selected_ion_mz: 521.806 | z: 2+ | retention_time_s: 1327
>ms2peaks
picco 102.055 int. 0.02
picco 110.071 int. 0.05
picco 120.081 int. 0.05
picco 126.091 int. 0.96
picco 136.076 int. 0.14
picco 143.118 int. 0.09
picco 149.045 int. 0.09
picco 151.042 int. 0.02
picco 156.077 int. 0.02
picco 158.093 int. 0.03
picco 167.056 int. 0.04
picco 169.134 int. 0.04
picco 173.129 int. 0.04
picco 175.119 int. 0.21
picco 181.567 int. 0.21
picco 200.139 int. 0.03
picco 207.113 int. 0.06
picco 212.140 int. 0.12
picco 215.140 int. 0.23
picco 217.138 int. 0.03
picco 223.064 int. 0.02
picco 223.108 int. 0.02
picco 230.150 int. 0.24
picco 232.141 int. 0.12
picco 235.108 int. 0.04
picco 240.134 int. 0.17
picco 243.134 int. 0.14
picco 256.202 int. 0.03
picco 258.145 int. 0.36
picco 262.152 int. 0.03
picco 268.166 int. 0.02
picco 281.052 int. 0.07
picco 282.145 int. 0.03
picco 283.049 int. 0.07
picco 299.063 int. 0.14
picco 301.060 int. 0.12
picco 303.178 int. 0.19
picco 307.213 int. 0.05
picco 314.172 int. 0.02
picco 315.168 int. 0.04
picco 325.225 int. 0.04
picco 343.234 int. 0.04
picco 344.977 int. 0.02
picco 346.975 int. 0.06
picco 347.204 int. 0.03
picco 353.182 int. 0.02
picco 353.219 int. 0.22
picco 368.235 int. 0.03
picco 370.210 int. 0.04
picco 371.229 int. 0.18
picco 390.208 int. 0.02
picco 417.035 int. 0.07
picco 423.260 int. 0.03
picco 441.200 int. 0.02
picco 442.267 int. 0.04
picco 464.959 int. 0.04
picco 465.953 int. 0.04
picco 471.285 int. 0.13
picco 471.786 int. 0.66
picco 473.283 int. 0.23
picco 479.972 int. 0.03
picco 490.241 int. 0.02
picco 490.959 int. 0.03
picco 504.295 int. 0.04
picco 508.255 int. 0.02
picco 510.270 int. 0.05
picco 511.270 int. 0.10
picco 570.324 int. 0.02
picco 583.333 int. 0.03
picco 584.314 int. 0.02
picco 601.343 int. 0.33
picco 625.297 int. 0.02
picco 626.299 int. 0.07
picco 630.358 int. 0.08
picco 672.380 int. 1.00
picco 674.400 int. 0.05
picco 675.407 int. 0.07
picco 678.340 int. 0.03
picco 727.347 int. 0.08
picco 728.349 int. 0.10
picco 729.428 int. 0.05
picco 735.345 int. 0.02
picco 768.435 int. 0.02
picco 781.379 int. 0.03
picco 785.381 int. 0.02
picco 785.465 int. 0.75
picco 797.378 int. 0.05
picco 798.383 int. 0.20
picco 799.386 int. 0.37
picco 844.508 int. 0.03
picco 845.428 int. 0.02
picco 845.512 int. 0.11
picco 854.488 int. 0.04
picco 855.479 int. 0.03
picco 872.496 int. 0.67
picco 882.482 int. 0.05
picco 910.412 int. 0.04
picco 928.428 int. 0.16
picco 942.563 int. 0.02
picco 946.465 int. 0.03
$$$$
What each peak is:
- y6, 672.380
- imm K(ac)-NH3, 126.091
- y7, 785.465
- y8, 872.496
- b2, 258.145
- y5, 601.343
- a2, 230.150
- y4, 473.283
- b3-H2O, 353.219
- y1, 175.119
- y3, 303.178
- b3, 371.229
- b2-H2O, 240.134
- y2, 232.141
- a1, 143.118
- a3, 343.234
- b4, 442.267
- y8-H2O, 854.488
- int AQK[Acetyl], 370.210
- y1-NH3, 158.093
- y5-NH3, 584.314
- y7-NH3, 768.435
- b5, 570.324
Proposed sequence: K[Acetyl]SIAQK[Acetyl]AGR
P(correct): 90%
PTMs: acetylation on K1 and acetylation on K6; Theoretical neutral mass: 1041.5931 Da; Explained intensity: 53%; Bonds covered: 8 of 8; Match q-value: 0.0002; Source protein: Protein CFT1 (CFT1, Q06632); Organism: Saccharomyces cerevisiae; Neutral mass: 1041.597 Da

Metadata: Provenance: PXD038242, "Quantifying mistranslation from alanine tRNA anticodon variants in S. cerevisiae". Sample source (organism): Saccharomyces cerevisiae. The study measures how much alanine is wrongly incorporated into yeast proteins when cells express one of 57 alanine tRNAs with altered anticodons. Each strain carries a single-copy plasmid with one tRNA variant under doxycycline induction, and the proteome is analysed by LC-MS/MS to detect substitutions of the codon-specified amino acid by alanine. Conditions of this sample: material: cells; medium: medium lacking leucine and uracil. The proteins were cleaved with trypsin. The peptide ions were fragmented by HCD; the mass spectrometer was Orbitrap Eclipse.